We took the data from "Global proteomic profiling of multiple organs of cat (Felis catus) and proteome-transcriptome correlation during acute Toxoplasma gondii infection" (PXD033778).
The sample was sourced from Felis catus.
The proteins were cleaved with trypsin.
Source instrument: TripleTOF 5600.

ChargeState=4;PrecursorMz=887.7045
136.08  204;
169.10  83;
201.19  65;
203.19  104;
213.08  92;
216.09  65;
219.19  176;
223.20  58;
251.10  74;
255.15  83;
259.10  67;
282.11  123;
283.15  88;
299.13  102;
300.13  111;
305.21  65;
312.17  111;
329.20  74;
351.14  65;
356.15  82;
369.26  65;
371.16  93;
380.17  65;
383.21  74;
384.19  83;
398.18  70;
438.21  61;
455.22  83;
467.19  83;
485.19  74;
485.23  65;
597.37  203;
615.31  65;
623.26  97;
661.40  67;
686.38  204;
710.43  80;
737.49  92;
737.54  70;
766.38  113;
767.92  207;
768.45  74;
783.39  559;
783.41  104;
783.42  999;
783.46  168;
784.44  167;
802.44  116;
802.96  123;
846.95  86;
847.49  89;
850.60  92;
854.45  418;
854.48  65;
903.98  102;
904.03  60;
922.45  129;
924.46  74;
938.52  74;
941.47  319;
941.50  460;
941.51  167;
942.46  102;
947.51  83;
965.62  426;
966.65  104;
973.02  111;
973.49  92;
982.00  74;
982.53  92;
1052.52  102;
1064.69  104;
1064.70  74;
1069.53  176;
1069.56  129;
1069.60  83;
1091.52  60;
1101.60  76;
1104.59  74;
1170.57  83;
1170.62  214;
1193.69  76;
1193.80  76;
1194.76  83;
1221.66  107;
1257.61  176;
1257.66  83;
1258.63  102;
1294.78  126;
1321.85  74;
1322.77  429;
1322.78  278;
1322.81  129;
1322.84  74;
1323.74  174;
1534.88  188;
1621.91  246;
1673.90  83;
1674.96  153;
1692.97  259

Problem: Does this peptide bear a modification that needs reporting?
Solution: Reportable modification: yes; an iTRAQ 8-plex tag on the N-terminus and an iTRAQ 8-plex tag on K1.

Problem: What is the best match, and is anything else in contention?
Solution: (itraq8)-K(itraq8)LDVEEPDSANSSFYSTQSAPASQAGPR (99%)

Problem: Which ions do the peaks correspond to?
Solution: 329.20 y3, 615.31 y6, 783.41 y8, 854.45 y9, 941.47 y10, 1069.53 y11, 1170.57 y12, 1257.61 y13, 369.26 b1^2+, 850.60 b2, 965.62 b3, 1064.69 b4, 597.37 b5^2+, 1322.78 b6, 710.43 b7^2+, 1534.88 b8, 1621.91 b9, 903.98 b11^2+, 947.51 b12^2+, 255.15 y2-NH3, 312.17 y3-NH3, 766.38 y8-NH3, 924.46 y10-NH3, 1052.52 y11-NH3, 802.44 b9-H2O^2+, 982.00 b13-H2O^2+, 1294.78 a6, 136.08 imm. Y, 305.21 whole tag

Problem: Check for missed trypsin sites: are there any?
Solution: 1, on the C-terminal side of K1.

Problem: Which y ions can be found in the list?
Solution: y3, y6, y8, y9, y10, y11, y12 and y13.

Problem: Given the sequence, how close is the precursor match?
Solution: The computed m/z is 887.6995; the error is therefore +5.7 ppm.

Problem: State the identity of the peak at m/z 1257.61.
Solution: The signal at m/z 1257.61 corresponds to y13, namely the last 13 residues (STQSAPASQAGPR), charge 1+.